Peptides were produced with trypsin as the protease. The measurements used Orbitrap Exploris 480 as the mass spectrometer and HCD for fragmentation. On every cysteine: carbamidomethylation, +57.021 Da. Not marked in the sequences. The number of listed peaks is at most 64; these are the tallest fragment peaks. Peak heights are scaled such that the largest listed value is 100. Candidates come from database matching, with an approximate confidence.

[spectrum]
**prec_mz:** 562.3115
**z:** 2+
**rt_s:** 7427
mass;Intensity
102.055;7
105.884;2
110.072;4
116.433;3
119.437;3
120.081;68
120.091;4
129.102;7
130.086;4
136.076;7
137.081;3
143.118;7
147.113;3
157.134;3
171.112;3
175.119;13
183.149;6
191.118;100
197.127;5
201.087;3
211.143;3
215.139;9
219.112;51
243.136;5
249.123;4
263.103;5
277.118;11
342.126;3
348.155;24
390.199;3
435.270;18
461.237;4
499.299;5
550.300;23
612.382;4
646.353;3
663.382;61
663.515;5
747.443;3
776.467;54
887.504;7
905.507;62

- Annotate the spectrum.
  191.118 [a(2)]; 120.081 [imm. F]; 905.507 [y(7)]; 663.382 [y(5)]; 776.467 [y(6)]; 219.112 [b(2)]; 348.155 [b(3)]; 550.300 [y(4)]; 435.270 [y(3)]; 175.119 [y(1)]; 277.118 [int FE]; 215.139 [int EI-CO]; 102.055 [imm. E]; 887.504 [y(7)-H2O]; 243.136 [int EI]; 263.103 [int DF]; 461.237 [b(4)]; 249.123 [int FE-CO]; 646.353 [y(5)-NH3]; 390.199 [int FEI]

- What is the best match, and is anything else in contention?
  AFEILDFLR - confident, 99%

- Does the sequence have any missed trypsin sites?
  Zero.

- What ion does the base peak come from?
  m/z 191.118 represents a(2), namely the first 2 residues (AF), charge 1+, minus CO.